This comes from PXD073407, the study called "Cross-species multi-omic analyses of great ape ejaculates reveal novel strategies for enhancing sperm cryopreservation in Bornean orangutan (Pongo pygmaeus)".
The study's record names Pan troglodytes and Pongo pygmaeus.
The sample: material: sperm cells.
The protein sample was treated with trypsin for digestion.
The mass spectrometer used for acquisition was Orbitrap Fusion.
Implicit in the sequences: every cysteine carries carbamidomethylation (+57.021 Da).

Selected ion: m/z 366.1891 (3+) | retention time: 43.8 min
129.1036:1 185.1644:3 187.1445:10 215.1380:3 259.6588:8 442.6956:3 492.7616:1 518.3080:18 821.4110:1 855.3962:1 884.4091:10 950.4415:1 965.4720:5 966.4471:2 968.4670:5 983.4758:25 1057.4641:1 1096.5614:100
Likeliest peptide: LVSALIGEEK, carrying a calcium ion in place of two protons (+37.947 Da) at an undetermined site, 0.40
Precursor neutral mass: 1095.545 Da
Assigned peaks: 129.1036 [y1-H2O] | 185.1644 [a2] | 821.4110 [b8] | 884.4091 [y8] | 950.4415 [b9] | 965.4720 [y9-H2O] | 966.4471 [y9-NH3] | 983.4758 [y9] | 1096.5614 [precursor]